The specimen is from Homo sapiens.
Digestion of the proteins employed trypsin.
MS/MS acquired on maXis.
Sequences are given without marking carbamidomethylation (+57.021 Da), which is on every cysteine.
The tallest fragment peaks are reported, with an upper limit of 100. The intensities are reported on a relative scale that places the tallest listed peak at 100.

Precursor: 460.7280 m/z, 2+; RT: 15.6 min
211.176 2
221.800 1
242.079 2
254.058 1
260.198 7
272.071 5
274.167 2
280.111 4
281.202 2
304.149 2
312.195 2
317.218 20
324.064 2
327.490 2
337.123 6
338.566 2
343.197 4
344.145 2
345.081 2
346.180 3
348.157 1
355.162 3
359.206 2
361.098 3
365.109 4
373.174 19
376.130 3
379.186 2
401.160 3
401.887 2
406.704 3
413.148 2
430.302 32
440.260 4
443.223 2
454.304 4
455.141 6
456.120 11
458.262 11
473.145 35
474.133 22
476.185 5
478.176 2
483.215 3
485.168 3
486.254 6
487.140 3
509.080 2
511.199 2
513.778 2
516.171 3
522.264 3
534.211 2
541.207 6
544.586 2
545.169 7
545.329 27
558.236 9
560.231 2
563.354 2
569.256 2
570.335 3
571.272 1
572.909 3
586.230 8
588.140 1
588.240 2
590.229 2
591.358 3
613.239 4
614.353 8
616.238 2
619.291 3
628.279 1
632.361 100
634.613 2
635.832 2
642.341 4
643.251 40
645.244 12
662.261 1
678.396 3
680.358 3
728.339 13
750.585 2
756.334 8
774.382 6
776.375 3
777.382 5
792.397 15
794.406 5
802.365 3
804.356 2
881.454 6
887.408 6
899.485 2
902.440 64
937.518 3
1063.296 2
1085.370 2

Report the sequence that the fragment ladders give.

The precursor ion at m/z 460.7280 carries charge 2+, so its neutral mass is 919.441 Da.

y series, read from the C-terminus, starting from water plus a proton (19.018):
y2 260.198: +241.180 = a gap that could be K + L/I
y3 317.218: +57.020 = G
y4 430.302: +113.084 = L/I
y5 545.329: +115.027 = D
y6 632.361: +87.032 = S
y7 792.397: +160.036 = C(+57.02)
From: last y ion; to: whole peptide (MH+); difference: 128.05 = Q

Putting the steps together: QCSDLG(241.180 Da). This is not a full sequence. Each L may be isoleucine.

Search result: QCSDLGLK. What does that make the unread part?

Gap 241.180 -> LK (241.179)
Calculated mass 919.443 Da; observed 919.441 Da.

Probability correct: 99%
Ion assignments:
260.20 → y_2
272.07 → b_2-NH3
317.22 → y_3
373.17 → int(SDLG)
376.13 → b_3
430.30 → y_4
473.15 → b_4-H2O
474.13 → b_4-NH3
545.33 → y_5
586.23 → b_5-H2O
614.35 → y_6-H2O
632.36 → y_6
643.25 → b_6-H2O
756.33 → b_7-H2O
774.38 → y_7-H2O
792.40 → y_7